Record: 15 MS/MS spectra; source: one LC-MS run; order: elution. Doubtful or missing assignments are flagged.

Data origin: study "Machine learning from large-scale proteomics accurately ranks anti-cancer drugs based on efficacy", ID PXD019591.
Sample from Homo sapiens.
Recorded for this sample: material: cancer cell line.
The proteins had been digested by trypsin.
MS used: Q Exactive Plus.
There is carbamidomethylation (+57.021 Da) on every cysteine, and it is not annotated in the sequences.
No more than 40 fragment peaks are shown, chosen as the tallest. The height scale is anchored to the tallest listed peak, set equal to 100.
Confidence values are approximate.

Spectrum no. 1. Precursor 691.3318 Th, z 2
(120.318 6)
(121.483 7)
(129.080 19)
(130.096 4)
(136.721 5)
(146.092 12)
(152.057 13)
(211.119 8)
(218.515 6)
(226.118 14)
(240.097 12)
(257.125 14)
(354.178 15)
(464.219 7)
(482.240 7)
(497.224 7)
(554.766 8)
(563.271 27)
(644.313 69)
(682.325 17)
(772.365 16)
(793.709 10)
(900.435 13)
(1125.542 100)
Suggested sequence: QQPQQQPSGNNR (fairly confident, 90%)
Modified residues: none
Matched intensity: 76%
Backbone bonds with an ion: 5 of 11
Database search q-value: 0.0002
Assigned peaks:
226.118 internal-QP
240.097 b2-17
257.125 b2
354.178 b3
464.219 b4-18
482.240 b4
554.766 y10-17^2+
563.271 y10^2+
644.313 y6
682.325 p-18^2+
772.365 y7
900.435 y8
1125.542 y10

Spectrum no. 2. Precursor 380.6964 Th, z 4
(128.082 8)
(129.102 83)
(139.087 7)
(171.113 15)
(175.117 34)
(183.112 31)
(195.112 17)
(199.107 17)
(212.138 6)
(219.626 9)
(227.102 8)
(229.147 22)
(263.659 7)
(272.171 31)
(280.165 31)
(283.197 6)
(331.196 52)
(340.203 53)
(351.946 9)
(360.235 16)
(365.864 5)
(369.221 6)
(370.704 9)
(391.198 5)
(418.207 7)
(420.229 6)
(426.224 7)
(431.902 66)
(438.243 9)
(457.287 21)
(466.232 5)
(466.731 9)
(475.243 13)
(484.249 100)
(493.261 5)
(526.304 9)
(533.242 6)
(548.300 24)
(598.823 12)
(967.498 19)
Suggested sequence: KPTKPESQS(ph)PGKR (fairly confident, 95%)
Modified residues: phosphorylation on S9
Matched intensity: 33%
Backbone bonds with an ion: 4 of 12
Assigned peaks:
175.117 y1
229.147 y4^2+
263.659 y5-98^2+
360.235 y3
457.287 y4
484.249 y9-98^2+
526.304 y5-98
533.242 y9^2+
548.300 y10-98^2+
598.823 y11-98^2+
967.498 y9-98

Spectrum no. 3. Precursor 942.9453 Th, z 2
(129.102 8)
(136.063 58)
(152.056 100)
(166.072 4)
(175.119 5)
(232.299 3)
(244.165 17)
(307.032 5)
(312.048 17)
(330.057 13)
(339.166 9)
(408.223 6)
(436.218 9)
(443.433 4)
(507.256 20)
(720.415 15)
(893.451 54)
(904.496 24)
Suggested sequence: (pyro)-QGLGPASTTSPSPGPRS(ph)PK (fairly confident, 85%)
Modified residues: cyclisation to pyroglutamate on the N-terminus and phosphorylation on S17
Matched intensity: 29%
Backbone bonds with an ion: 4 of 18
Assigned peaks:
129.102 y1-18
244.165 y2
339.166 b4
408.223 a5
436.218 b5
507.256 b6
720.415 y7-98
904.496 y9-98

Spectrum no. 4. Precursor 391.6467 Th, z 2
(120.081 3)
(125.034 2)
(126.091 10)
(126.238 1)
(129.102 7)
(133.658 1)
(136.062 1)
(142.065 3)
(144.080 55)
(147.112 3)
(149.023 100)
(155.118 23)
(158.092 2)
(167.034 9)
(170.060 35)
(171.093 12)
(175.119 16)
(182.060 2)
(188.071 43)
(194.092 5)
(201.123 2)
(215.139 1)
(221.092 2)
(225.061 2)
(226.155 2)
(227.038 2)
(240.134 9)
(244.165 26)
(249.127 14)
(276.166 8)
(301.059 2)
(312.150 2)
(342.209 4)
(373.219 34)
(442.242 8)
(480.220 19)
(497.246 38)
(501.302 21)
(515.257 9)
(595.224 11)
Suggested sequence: none found

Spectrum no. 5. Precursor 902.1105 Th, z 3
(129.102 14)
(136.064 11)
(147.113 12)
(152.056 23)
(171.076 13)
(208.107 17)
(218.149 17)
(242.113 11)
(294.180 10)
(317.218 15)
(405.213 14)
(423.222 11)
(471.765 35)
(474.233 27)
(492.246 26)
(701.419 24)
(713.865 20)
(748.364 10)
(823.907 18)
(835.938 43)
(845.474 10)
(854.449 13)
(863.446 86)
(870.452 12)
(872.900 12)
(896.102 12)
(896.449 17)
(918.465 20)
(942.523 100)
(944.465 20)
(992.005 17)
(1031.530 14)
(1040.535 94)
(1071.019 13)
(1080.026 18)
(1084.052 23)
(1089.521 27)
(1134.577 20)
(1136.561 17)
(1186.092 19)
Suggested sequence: QPLTSPGSVS(ph)PSRDSSVPGSPSSIVAK (fairly confident, 85%)
Modified residues: phosphorylation on S10
Matched intensity: 56%
Backbone bonds with an ion: 8 of 26
Assigned peaks:
129.102 y1-18
147.113 y1
208.107 b2-18
218.149 y2
242.113 internal-SPG
317.218 y3
423.222 b4-17
471.765 y10^2+
701.419 y7
835.938 y17^2+
845.474 y9
870.452 y18-98^2+
872.900 b17-18^2+
896.102 p-18^3+
942.523 y10
992.005 y21-98^2+
1040.535 y22-98^2+
1084.052 y23-98^2+
1089.521 y22^2+
1134.577 y24-98^2+

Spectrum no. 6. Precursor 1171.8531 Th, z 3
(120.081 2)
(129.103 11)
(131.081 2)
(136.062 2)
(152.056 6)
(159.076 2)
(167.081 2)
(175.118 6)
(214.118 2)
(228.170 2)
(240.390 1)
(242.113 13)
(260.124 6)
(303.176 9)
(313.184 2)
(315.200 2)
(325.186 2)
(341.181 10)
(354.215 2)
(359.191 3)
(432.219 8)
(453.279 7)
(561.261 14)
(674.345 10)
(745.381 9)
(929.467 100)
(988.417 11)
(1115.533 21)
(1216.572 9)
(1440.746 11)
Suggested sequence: SATVKPGAVGAGEFVS(ph)PCESGDNTGEPSALEEQR (fairly confident, 85%)
Modified residues: phosphorylation on S16
Matched intensity: 88%
Backbone bonds with an ion: 13 of 33
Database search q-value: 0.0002
Assigned peaks:
120.081 immonium F
131.081 a2
159.076 b2
175.118 y1
228.170 internal-VK
242.113 b3-18
260.124 b3
303.176 y2
325.186 internal-PGAV
341.181 b4-18
354.215 internal-KPGA
359.191 b4
432.219 y3
561.261 y4
674.345 y5
745.381 y6
929.467 y8
988.417 y18^2+
1115.533 y10
1216.572 y11
1440.746 b16-98

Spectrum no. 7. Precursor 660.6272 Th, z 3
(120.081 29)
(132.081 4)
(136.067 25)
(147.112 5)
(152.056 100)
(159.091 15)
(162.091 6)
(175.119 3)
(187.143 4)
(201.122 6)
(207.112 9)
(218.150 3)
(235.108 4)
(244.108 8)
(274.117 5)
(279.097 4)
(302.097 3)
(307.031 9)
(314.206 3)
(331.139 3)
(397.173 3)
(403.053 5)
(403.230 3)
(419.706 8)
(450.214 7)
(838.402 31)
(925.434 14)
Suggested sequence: unknown

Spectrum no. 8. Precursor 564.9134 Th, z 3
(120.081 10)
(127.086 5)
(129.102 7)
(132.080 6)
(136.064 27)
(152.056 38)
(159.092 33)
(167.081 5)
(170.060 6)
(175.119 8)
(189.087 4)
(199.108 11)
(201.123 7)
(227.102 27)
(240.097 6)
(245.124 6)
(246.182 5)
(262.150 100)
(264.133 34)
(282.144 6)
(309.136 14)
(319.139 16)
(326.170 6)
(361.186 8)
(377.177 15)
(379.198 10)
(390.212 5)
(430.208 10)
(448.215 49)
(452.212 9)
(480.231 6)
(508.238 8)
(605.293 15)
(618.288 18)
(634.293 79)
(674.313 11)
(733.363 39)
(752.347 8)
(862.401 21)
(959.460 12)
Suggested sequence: STS(ph)PPPSPEVWADSR (leaning, 80%); or STSPPPS(ph)PEVWADSR (doubtful, 15%)
Assigned peaks under the best match:
159.092 immonium W
175.119 y1
189.087 b2
199.108 internal-PE-28
227.102 internal-PE
245.124 y2-17
262.150 y2
264.133 internal-PPS-18
282.144 internal-PPS
309.136 y5-17^2+
326.170 internal-PEV
377.177 y3
379.198 internal-PPPS
430.208 y4-18
448.215 y4
452.212 b5-98
480.231 y8^2+
508.238 internal-PPSPE
605.293 internal-PPPSPE
634.293 y5
733.363 y6
862.401 y7
959.460 y8

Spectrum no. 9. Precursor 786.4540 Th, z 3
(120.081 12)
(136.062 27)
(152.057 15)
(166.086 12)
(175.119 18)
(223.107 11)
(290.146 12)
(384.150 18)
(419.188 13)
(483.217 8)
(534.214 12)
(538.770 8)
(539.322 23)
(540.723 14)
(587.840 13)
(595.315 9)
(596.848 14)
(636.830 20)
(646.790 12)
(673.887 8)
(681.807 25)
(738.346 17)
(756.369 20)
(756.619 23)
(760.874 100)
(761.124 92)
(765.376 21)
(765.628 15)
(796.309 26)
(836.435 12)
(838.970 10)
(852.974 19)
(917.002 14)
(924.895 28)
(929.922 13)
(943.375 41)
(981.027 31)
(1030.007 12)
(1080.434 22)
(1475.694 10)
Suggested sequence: not identified

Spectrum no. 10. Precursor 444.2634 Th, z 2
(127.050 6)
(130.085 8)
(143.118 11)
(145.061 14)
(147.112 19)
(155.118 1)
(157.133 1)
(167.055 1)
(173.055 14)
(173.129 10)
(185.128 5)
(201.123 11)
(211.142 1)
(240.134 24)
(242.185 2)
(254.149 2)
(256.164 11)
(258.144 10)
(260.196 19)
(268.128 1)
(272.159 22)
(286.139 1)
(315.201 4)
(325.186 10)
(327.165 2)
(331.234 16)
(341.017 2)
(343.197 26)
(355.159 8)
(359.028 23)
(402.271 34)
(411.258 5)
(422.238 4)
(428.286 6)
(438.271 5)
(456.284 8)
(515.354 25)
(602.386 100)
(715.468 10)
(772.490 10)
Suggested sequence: GITALDGLK (leaning, 70%)
Assigned peaks:
130.085 y1-17
143.118 a2
147.112 y1
242.185 y2-18
254.149 b3-18
260.196 y2
272.159 b3
286.139 internal-LDG
315.201 a4
325.186 b4-18
343.197 b4
428.286 a5
438.271 b5-18
456.284 b5

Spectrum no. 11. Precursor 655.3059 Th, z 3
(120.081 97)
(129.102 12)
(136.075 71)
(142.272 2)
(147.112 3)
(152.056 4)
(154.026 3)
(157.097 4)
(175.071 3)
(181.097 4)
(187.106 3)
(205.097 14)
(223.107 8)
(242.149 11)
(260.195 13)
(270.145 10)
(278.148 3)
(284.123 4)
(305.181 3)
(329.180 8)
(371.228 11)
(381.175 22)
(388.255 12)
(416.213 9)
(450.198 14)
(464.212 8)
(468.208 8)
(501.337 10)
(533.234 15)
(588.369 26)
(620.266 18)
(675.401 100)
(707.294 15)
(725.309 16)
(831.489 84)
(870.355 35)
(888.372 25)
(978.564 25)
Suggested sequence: SST(ph)PPGESYFGVSSLQLK (leaning, 75%); or SSTPPGES(ph)YFGVSSLQLK (doubtful, 10%)
Assigned peaks under the best match:
120.081 immonium F
129.102 y1-18
136.075 immonium Y
147.112 y1
157.097 internal-GV
175.071 b2
187.106 internal-VS
205.097 internal-FG
242.149 internal-LQ
260.195 y2
284.123 internal-PGE
329.180 internal-SLQ
371.228 y3-17
381.175 internal-PPGE
388.255 y3
416.213 internal-SSLQ
468.208 internal-PPGES
501.337 y4
588.369 y5
675.401 y6
725.309 b8-98
831.489 y8
888.372 b9-98
978.564 y9

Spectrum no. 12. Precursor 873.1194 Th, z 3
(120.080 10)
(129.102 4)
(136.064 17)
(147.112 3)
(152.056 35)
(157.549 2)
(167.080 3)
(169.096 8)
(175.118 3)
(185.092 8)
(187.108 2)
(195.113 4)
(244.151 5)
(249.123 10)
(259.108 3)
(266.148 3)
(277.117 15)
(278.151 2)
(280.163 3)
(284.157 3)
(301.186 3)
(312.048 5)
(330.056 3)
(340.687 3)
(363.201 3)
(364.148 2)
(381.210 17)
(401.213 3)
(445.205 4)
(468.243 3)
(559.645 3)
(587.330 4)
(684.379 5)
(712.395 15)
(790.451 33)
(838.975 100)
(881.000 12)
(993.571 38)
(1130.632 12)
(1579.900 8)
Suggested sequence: EFVS(ph)PSLTPPPAIAHPALPTIPER (leaning, 70%); or EFVSPSLT(ph)PPPAIAHPALPTIPER (doubtful, 10%); or EFVSPS(ph)LTPPPAIAHPALPTIPER (doubtful, 5%)
Assigned peaks under the best match:
120.080 immonium F
167.080 internal-PS-18
169.096 internal-PA
175.118 y1
185.092 internal-PS
195.113 internal-PP
249.123 a2
259.108 b2-18
266.148 internal-PPA
277.117 b2
363.201 internal-PPPA
401.213 y3
445.205 b4-98
587.330 internal-PPAIAH
712.395 y6
790.451 y15^2+
838.975 y16^2+
881.000 y17-17^2+
993.571 y9
1130.632 y10
1579.900 y15

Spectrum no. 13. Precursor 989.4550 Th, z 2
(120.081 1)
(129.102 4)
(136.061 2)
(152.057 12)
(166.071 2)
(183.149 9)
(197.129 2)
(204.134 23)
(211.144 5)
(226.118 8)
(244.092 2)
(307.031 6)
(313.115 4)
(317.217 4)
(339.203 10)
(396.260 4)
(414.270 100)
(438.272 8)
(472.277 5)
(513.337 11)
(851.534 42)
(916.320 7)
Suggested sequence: unassigned

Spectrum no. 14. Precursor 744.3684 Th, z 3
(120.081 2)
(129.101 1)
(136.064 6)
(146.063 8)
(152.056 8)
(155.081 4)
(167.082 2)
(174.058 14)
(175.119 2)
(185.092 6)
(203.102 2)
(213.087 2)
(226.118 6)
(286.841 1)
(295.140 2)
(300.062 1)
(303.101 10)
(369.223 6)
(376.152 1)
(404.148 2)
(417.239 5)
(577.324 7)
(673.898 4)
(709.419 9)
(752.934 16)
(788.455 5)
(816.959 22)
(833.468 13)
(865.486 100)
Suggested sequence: (ac)-METPGASASSLLLPAAS(ph)RPPR (confident, 98%)
Modified residues: acetylation on the N-terminus and phosphorylation on S17
Matched intensity: 85%
Backbone bonds with an ion: 5 of 20
Assigned peaks:
146.063 a1
155.081 internal-PG
174.058 b1
175.119 y1
226.118 internal-PGA
303.101 b2
369.223 y3
376.152 a3
404.148 b3
417.239 y8-98^2+
673.898 y13-98^2+
709.419 y14-98^2+
752.934 y15-98^2+
788.455 y16-98^2+
816.959 y17-98^2+
833.468 y8-98
865.486 y18-98^2+

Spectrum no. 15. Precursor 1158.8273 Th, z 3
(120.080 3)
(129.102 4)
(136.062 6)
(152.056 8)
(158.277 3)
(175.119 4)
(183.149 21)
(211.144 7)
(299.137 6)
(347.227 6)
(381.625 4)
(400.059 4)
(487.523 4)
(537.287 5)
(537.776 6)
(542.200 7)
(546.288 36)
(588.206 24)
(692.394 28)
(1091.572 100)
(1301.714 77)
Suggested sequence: unassigned